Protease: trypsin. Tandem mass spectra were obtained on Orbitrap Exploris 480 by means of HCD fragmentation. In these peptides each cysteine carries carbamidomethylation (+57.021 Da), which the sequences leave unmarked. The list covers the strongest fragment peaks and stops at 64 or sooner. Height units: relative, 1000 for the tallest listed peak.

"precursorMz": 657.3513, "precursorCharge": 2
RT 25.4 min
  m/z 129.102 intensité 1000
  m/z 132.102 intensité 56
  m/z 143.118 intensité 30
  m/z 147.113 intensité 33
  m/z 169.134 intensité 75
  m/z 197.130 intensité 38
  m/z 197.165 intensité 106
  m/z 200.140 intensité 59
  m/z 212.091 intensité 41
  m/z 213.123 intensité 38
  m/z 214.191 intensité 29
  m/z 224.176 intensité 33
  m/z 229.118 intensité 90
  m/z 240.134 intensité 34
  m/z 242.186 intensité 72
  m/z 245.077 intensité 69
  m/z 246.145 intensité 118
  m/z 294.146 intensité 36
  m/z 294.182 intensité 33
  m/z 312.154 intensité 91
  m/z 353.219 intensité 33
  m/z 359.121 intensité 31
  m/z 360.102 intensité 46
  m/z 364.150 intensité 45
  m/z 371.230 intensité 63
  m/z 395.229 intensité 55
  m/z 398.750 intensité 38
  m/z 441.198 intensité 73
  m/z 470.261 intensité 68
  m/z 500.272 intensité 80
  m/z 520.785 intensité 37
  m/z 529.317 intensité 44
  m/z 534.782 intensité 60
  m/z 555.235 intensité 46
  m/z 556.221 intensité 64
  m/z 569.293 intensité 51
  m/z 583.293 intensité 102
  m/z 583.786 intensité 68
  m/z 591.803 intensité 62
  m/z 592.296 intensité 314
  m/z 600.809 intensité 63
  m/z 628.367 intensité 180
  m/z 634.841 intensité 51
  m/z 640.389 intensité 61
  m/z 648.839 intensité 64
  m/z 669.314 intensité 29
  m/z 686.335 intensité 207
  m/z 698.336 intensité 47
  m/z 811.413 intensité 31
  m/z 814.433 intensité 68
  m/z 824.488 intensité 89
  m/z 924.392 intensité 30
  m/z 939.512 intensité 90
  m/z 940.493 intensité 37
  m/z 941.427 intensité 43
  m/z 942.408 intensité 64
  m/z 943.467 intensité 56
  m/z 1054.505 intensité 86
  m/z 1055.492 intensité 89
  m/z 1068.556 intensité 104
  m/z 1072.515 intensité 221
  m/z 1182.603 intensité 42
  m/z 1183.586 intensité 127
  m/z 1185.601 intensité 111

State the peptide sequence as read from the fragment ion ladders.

Taking the precursor at m/z 657.3513 with its charge of 2+, we get a neutral mass of 1312.688 Da.

y-ion series, C-terminus onward, starting at 19.018 (water plus a proton):
y1 132.102: +113.084 = L/I
y2 246.145: +114.043 = N
y ion 686.335: +440.190 = an unresolved gap
y ion 814.433: +128.098 = K
y ion 943.467: +129.034 = E
y ion 1072.515: +129.048 = E
y ion 1185.601: +113.086 = L/I
Between the last y ion and the whole peptide (MH+): 128.09 = K

Series: b; read from: N-terminus; start: a proton (1.007):
b2 242.186: +241.179 = maybe K + L/I; order not shown
b3 371.230: +129.044 = E
b4 500.272: +129.042 = E
b5 628.367: +128.095 = K
b7 824.488: +196.121 = maybe P + V; order not shown
b8 939.512: +115.024 = D
b9 1068.556: +129.044 = E
b10 1182.603: +114.047 = N
(MH+ - H2O) less the final b ion: 113.08 = L/I

Combined: KLEEK[gap 196.121]DENL. These steps give only the mass of each gap. I and L are not distinguished.

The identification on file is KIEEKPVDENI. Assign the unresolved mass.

196.121: PV, 196.121 by calculation
Calculated mass 1312.687 Da; observed 1312.688 Da.

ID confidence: 0.99
Peak assignments: 1072.515 = y9 | 686.335 = y6 | 628.367 = b5 | 246.145 = y2 | 1185.601 = y10 | 1068.556 = b9 | 583.293 = b10-NH3 2+ | 312.154 = internal-PVD | 939.512 = b8 | 229.118 = y2-NH3 | 1055.492 = y9-NH3 | 824.488 = b7 | 1054.505 = y9-H2O | 500.272 = b4 | 169.134 = internal-PV-CO | 441.198 = internal-PVDE | 242.186 = b2 | 245.077 = internal-DE | 470.261 = b8 2+ | 814.433 = y7 | 648.839 = precursor-NH3 2+ | 371.230 = b3 | 591.803 = b10 2+ | 534.782 = b9 2+ | 943.467 = y8 | 132.102 = y1 | 1182.603 = b10 | 197.130 = internal-PV | 224.176 = b2-H2O | 353.219 = b3-H2O | 359.121 = internal-DEN | 214.191 = a2 | 669.314 = y6-NH3